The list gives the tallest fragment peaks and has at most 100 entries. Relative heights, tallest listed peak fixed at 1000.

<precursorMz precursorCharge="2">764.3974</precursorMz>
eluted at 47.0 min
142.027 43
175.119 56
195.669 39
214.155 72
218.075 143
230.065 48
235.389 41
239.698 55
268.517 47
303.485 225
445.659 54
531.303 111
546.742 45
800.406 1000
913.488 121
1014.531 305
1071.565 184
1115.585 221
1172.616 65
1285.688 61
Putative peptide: LGNQTTIPGDVAWR (highly likely)
Modified residues: none
Explained intensity: 62%
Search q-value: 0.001
Precursor neutral mass: 1526.780 Da
Fragment assignments:
- y1, 175.12
- y4, 531.30
- y7, 800.41
- y8, 913.49
- y9, 1014.53
- y10, 1115.59

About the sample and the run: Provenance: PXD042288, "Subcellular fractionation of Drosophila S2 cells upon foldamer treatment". The sample was obtained from Drosophila melanogaster. The study examines how synthetic foldamers that mimic double-stranded DNA affect the chromatin-bound proteome, with a focus on interference with the origin recognition complex. Drosophila cells were grown with 10 µM foldamer or without foldamer for 48 h, then separated into subcellular fractions for proteomic comparison. Experimental condition: material: cultured cells; medium: Schneider's Drosophila medium; time: 48 h. The peptides result from digestion with trypsin. Spectra were recorded on Q Exactive HF using HCD fragmentation.